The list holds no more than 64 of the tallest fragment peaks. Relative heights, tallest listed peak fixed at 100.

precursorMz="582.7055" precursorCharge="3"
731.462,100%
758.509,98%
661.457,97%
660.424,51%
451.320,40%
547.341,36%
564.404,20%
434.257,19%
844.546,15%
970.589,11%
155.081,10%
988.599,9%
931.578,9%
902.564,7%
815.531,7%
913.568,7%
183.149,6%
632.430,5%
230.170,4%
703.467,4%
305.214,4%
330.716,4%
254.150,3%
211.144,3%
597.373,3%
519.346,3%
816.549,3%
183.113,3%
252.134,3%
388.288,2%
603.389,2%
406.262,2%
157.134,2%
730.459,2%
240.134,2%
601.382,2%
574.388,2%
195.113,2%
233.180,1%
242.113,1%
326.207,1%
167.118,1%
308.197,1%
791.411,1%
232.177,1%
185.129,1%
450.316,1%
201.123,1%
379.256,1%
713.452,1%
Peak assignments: 451.320 is y1 +K[+304.2071]; 564.404 is y2 +L; 661.457 is y3 +P; 758.509 is y4 +P; 815.531 is y5 +G; 902.564 is y6 +S; 434.257 is b1 +[+304.2071]-E; 547.341 is b2 +L; 660.424 is b3 +L; 731.462 is b4 +A; 844.546 is b5 +I; 931.578 is b6 +S; 988.599 is b7 +G; 713.452 is b4-H2O; 913.568 is b6-H2O; 970.589 is b7-H2O; 406.262 is a1; 519.346 is a2; 632.430 is a3; 703.467 is a4; 816.549 is a5; 155.081 is GP internal; 157.134 is LA-CO internal; 167.118 is PP-CO internal; 183.113 is IS-H2O internal; 183.149 is PL-CO internal; 185.129 is LA internal; 195.113 is PP internal; 201.123 is IS internal; 211.144 is PL internal; 242.113 is SGP internal; 252.134 is GPP internal; 308.197 is PPL internal; 305.214 is tag ion
Leading candidate: [+304.2071]-ELLAISGPPLK[+304.2071] (99%)
Mods: a TMTpro tag on the N-terminus and a TMTpro tag on K11 | Formula: C69[13C]14H142N14[15N]4O21 | Theoretical neutral mass: 1745.0948 Da | Intensity explained: 94% | Bonds covered: 10 of 10 | Protein: Cytosol aminopeptidase (LOC103050601, A0A9F2RC80) | Protein positions: 48-58 | Taxon: Python bivittatus | Measured neutral mass: 1745.095 Da | Order taken from the database: none

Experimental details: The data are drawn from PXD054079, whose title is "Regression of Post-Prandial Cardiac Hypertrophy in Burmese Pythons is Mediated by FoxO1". organism=Python bivittatus. Experimental condition: material: heart ventricle tissue; mixed: pooled feeding timepoints (TMT multiplex). Digestion enzyme: trypsin. MS used: Q Exactive HF-X. Processing: isotope clusters collapsed and converted to charge 1; other peaks left as measured.